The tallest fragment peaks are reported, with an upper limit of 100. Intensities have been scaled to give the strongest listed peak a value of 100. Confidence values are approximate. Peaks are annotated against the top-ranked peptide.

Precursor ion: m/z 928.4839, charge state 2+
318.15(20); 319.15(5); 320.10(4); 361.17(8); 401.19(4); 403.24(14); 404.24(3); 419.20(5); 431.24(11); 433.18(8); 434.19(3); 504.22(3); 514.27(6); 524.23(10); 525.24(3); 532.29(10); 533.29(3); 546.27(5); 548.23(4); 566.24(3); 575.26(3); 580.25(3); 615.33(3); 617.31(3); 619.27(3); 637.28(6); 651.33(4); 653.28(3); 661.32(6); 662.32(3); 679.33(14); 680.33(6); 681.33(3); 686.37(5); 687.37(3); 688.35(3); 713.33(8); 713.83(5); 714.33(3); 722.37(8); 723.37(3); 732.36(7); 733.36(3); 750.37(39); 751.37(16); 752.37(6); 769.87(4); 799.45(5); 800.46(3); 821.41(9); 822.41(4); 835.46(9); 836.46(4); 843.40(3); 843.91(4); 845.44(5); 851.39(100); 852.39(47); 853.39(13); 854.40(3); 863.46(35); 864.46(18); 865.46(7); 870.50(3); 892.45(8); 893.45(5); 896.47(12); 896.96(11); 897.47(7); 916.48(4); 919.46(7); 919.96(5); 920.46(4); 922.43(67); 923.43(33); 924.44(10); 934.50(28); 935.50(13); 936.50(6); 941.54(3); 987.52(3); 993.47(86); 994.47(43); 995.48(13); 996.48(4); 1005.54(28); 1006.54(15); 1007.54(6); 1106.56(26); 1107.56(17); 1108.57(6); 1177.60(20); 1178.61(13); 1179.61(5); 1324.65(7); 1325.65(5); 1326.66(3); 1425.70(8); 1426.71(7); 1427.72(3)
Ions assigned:
* 318.15 = b3
* 361.17 = y2
* 403.24 = a4
* 431.24 = b4
* 504.22 = a5
* 514.27 = b5-H2O
* 524.23 = y3
* 525.24 = y3 isotope
* 532.29 = b5
* 533.29 = b5 isotope
* 651.33 = a6
* 653.28 = y4
* 661.32 = b6-H2O
* 679.33 = b6
* 680.33 = b6 isotope
* 713.33 = y12++
* 722.37 = a7
* 732.36 = b7-H2O
* 750.37 = b7
* 751.37 = b7 isotope
* 769.87 = y13++
* 835.46 = a8
* 843.40 = y14++
* 845.44 = b8-H2O
* 851.39 = y6
* 852.39 = y6 isotope
* 863.46 = b8
* 864.46 = b8 isotope
* 916.48 = b9-H2O
* 922.43 = y7
* 923.43 = y7 isotope
* 934.50 = b9
* 935.50 = b9 isotope
* 987.52 = b10-H2O
* 993.47 = y8
* 994.47 = y8 isotope
* 1005.54 = b10
* 1006.54 = b10 isotope
* 1106.56 = y9
* 1107.56 = y9 isotope
* 1177.60 = y10
* 1178.61 = y10 isotope
* 1324.65 = y11
* 1325.65 = y11 isotope
* 1425.70 = y12
* 1426.71 = y12 isotope
Ranking:
* LGFITM(+15.99)AIAAPTEYWR - 99%
Error: +10.4 ppm; Share of listed intensity explained: 76%; Bonds covered: 12 of 15; Observed mass: 1854.953 Da; Residues whose order the peaks leave open: L1-G2, P11-T12, W15-R16

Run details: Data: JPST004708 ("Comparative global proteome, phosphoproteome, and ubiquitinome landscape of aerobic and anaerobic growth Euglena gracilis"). Source organism: Euglena gracilis. Conditions of this sample: strain: NIES-48; material: cells; treatment: aerobic; medium: nitrogen-free modified Cramer-Myers medium pH 3.5; extract: K-epsilon-GG ubiquitin remnant peptide enrichment; method: timsTOF HT, 60 min gradient, DDA. Proteolytic enzyme: trypsin. Fragment tolerance: 0.5 m/z.